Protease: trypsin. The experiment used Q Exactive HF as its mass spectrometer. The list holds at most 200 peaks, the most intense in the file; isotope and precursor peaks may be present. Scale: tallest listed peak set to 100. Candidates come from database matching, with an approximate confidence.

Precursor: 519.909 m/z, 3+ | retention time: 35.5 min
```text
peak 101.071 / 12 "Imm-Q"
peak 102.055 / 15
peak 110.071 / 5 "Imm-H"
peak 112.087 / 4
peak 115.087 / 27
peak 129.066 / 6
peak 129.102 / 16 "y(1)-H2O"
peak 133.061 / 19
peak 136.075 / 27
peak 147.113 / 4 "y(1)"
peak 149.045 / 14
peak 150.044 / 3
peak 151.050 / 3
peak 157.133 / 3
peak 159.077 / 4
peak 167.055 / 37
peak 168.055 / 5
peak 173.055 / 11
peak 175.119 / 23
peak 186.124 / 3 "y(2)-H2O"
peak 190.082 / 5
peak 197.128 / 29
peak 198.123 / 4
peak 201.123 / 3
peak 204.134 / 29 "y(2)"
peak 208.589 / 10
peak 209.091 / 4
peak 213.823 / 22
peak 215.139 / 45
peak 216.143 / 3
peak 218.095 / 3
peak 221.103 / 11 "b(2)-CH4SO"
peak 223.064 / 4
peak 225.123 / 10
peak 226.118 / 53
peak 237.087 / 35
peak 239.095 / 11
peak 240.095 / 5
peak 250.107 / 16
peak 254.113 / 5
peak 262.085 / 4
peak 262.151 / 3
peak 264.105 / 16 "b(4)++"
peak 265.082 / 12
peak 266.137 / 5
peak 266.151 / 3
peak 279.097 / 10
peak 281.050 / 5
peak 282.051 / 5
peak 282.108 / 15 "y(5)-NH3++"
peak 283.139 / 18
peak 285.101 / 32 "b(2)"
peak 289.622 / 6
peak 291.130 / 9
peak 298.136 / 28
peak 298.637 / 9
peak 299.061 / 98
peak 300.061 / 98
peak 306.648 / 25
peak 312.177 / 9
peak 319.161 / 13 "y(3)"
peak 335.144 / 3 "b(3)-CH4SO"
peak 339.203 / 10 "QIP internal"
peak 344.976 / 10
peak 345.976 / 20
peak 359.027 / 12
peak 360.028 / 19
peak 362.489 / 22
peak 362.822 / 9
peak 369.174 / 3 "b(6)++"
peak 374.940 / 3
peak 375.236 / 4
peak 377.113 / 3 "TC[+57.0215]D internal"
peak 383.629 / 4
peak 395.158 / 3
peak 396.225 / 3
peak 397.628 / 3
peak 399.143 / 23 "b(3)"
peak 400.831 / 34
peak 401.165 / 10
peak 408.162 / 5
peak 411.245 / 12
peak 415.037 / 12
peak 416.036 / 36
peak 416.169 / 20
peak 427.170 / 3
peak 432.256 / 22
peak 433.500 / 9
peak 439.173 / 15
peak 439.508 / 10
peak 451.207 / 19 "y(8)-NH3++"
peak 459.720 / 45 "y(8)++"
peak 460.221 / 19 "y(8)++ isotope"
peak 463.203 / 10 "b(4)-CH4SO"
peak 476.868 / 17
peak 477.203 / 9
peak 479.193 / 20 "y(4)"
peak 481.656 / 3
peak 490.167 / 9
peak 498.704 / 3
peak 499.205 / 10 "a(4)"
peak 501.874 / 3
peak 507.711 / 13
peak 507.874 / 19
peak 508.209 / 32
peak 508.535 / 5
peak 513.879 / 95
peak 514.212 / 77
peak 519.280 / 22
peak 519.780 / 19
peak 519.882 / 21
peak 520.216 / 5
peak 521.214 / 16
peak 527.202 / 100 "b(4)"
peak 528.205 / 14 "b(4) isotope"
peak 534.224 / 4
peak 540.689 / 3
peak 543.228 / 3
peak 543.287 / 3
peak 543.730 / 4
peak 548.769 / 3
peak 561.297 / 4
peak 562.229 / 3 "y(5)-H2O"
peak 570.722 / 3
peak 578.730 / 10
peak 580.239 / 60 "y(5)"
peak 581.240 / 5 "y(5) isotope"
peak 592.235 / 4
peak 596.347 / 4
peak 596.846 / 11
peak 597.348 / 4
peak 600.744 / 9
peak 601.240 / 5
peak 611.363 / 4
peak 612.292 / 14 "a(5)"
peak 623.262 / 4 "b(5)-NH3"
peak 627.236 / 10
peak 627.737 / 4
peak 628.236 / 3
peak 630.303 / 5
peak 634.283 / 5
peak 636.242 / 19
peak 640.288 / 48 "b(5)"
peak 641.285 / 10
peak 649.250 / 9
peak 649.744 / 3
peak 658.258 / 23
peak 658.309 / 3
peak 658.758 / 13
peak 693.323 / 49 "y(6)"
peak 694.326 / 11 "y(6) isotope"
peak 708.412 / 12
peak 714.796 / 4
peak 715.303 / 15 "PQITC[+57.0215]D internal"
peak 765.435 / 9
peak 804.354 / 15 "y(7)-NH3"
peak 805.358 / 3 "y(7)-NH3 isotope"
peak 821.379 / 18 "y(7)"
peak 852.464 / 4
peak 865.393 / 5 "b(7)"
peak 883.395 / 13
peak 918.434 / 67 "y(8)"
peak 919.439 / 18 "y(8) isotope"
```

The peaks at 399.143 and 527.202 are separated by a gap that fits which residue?
The difference is 128.059, which corresponds to glutamine (Q), residue mass 128.059.

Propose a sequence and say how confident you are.
M[+15.9949]HNQIPQITC[+57.0215]DGK
Estimated confidence: 99%

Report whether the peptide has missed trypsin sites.
No missed sites.